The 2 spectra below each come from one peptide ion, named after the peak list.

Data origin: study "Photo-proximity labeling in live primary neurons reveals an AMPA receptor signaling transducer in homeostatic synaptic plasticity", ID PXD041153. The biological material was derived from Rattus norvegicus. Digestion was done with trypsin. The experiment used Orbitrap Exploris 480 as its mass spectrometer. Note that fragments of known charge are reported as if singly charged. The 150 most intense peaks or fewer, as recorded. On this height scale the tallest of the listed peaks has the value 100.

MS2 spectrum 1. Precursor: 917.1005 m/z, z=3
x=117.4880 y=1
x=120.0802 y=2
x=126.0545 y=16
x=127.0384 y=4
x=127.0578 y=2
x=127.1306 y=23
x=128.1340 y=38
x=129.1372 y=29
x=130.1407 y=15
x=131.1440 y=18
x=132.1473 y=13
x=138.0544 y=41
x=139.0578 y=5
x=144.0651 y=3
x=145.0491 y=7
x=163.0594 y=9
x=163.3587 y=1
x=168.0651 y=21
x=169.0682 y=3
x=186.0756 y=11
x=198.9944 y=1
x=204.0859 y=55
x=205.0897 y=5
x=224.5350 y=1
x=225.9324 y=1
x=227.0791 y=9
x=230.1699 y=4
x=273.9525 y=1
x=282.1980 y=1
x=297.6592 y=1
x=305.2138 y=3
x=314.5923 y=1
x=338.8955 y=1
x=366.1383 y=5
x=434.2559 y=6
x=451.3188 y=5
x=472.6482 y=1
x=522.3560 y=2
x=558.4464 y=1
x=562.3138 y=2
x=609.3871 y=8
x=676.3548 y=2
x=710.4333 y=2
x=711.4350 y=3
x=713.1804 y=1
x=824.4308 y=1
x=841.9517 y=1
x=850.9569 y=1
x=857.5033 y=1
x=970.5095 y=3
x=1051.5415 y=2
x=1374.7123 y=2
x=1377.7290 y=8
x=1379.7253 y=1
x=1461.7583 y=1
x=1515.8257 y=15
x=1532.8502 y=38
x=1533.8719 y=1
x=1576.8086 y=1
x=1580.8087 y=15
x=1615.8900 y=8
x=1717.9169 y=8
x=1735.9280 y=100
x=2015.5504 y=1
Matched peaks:
451.3188 y1
522.3560 y2
609.3871 y3
710.4333 y4
857.5033 y5
434.2559 b1
562.3138 b2
676.3548 b3
138.0544 HexNAc fragment
144.0651 HexNAc fragment
168.0651 HexNAc-2H2O
186.0756 HexNAc-H2O
204.0859 HexNAc
366.1383 HexHexNAc
1532.8502 Y0
1735.9280 Y1
120.0802 imm F
305.2138 cleaved tag
127.1306 reporter ion
128.1340 reporter ion
129.1372 reporter ion
130.1407 reporter ion
131.1440 reporter ion
132.1473 reporter ion
139.0578 HexNAc fragment 13C
169.0682 HexNAc-2H2O 13C
205.0897 HexNAc 13C
Peptide: (+304.21)-EQN(+1216.42)FTSAK(+304.21) (confidence 0.90)

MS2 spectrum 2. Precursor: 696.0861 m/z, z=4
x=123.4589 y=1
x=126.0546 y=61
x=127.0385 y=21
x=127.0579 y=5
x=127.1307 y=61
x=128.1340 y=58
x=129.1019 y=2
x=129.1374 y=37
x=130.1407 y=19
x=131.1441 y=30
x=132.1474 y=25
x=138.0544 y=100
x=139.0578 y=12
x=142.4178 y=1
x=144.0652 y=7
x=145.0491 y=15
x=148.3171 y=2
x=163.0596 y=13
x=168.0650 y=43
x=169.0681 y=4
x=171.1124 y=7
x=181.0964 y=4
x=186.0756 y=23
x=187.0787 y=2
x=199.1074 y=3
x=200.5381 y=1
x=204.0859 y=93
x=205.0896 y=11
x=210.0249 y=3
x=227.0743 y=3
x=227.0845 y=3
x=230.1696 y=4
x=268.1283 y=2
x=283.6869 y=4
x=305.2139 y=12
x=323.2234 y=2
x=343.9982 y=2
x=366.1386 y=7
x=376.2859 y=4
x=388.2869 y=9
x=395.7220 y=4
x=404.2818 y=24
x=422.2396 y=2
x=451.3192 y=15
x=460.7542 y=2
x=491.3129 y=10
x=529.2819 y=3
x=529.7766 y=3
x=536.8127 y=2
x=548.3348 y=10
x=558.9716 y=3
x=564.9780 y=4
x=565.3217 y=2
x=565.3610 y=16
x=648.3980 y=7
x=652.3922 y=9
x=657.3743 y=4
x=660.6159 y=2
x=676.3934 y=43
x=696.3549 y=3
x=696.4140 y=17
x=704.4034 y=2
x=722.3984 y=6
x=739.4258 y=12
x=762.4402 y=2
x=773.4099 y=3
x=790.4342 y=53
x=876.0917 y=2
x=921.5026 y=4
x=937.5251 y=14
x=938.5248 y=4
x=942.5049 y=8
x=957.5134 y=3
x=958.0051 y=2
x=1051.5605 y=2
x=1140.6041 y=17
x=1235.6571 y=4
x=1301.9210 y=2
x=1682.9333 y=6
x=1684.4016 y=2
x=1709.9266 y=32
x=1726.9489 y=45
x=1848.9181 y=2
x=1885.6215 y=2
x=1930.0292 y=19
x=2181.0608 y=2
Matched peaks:
451.3192 y1
565.3610 y2
652.3922 y3
739.4258 y4
937.5251 y6
1051.5605 y7
404.2818 b1
491.3129 b2
548.3348 b3
676.3934 b4
790.4342 b5
722.3984 y4-NH3
460.7542 y6-NH3²⁺
773.4099 b5-NH3
376.2859 a1
648.3980 a4
762.4402 a5
138.0544 HexNAc fragment
144.0652 HexNAc fragment
168.0650 HexNAc-2H2O
186.0756 HexNAc-H2O
204.0859 HexNAc
366.1386 HexHexNAc
1726.9489 Y0
1930.0292 Y1
171.1124 internal-PT-CO
181.0964 internal-PT-H2O
199.1074 internal-PT
305.2139 cleaved tag
127.1307 reporter ion
128.1340 reporter ion
129.1374 reporter ion
130.1407 reporter ion
131.1441 reporter ion
132.1474 reporter ion
139.0578 HexNAc fragment 13C
169.0681 HexNAc-2H2O 13C
187.0787 HexNAc-H2O 13C
205.0896 HexNAc 13C
938.5248 y6 13C
Peptide: (+304.21)-VSGQNPTSSN(+1054.37)K(+304.21) (confidence 0.90)